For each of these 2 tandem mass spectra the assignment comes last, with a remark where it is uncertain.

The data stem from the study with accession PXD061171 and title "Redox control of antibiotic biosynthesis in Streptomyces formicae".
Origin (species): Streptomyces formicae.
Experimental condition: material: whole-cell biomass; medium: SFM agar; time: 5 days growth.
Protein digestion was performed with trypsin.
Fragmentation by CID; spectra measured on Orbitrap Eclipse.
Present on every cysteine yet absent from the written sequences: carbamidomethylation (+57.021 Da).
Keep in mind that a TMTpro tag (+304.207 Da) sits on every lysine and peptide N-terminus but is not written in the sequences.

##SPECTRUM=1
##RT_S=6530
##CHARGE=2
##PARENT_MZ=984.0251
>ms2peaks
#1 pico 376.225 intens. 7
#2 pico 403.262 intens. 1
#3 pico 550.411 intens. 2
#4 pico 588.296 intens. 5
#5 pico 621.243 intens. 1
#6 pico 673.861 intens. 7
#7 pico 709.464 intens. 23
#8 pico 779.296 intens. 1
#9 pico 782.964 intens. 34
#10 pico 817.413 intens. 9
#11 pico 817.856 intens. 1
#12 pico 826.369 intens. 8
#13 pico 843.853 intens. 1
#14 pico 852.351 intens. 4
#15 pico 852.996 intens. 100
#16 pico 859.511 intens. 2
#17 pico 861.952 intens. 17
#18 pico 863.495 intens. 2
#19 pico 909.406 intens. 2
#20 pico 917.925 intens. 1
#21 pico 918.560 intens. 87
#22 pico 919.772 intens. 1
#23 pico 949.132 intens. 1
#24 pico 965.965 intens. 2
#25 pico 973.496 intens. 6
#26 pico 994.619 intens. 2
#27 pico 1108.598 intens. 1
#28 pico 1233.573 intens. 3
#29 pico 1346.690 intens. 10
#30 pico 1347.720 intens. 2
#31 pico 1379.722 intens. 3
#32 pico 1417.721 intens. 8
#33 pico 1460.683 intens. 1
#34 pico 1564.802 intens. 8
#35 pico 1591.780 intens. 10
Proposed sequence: APDPSSNPYLAFSALL
Assignment confidence: 90%
Fragment assignments:
- y(4), 403.262
- b(7), 973.496
- y(10), 1108.598
- b(9), 1233.573
- b(10), 1346.690
- y(13), 1379.722
- b(11), 1417.721
- b(12), 1564.802
- y(15), 1591.780

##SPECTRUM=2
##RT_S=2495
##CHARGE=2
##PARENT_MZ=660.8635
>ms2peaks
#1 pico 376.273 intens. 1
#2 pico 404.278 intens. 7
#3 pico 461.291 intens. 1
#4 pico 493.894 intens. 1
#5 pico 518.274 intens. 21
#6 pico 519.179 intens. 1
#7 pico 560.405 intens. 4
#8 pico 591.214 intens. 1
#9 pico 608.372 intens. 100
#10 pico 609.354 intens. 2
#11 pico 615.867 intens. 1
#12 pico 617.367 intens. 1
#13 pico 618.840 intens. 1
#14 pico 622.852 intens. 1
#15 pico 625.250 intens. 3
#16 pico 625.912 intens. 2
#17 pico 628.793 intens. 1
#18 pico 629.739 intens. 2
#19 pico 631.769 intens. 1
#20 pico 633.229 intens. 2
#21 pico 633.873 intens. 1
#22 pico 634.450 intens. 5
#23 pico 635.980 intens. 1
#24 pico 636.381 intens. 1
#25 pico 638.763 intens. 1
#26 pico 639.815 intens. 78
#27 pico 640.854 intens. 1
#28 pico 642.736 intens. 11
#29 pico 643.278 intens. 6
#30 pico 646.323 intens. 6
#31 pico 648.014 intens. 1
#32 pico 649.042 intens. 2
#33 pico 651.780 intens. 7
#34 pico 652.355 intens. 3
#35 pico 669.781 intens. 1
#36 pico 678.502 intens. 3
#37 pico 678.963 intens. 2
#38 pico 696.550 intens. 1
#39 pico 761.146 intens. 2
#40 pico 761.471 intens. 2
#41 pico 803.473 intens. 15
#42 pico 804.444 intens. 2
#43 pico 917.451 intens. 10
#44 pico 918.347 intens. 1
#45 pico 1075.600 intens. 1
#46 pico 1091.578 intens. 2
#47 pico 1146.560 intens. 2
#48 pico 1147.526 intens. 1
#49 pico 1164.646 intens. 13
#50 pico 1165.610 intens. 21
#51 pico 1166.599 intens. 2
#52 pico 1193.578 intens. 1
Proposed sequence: VGVGADGSGAAR
Assignment confidence: 70%
Runners-up: other [30%]
Fragment assignments:
- a(1), 376.273
- b(1), 404.278
- b(2), 461.291
- y(6), 518.274
- p-NH3++, 652.355
- b(6), 803.473
- y(11), 917.451
- b(10), 1075.600